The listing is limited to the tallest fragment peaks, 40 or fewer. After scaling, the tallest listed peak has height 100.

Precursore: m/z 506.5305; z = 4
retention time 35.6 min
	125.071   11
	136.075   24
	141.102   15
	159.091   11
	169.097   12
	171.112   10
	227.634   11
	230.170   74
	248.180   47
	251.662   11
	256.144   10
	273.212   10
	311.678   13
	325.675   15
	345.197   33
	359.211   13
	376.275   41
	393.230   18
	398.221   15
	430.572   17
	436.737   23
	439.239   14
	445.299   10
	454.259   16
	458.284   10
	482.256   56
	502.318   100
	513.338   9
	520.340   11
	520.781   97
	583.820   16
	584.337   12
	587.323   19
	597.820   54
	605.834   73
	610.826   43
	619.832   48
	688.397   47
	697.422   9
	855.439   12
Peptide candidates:
- [+229.1629]-EVEERPAPTPWGS[-18.0106]K[+229.1629] (90%)
PTMs: a TMT 6/10/11-plex tag on the N-terminus, dehydration on S13 and a TMT 6/10/11-plex tag on K14 | Elemental formula: C86[13C]8H145N21[15N]2O26 | Backbone bonds with an ion: 10 of 13 | Species: Homo sapiens
Marked peaks:
y1 +K[+229.1629]	376.275
y2 +S[-18.0106]	445.299
y3 +G	502.318
y3²⁺	251.662
y4 +W	688.397
y5²⁺ +P	393.230
b1 +[+229.1629]-E	359.211
b2 +V	458.284
b3 +E	587.323
b5²⁺ +ER	436.737
b7²⁺ +PA	520.781
b9²⁺ +PT	619.832
b5-NH3	855.439
b9-H2O²⁺	610.826
int PA-CO	141.102
int PA	169.097
immonium W	159.091
whole tag	230.170

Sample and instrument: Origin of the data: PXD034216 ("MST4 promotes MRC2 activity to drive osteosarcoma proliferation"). Sample source (organism): Homo sapiens. Sample conditions: strain: SaOS-2; material: osteosarcoma cells; tmt mix: MST4 overexpression and empty vector control, three replicates each. The digesting enzyme was trypsin. Acquired on Orbitrap Fusion with HCD.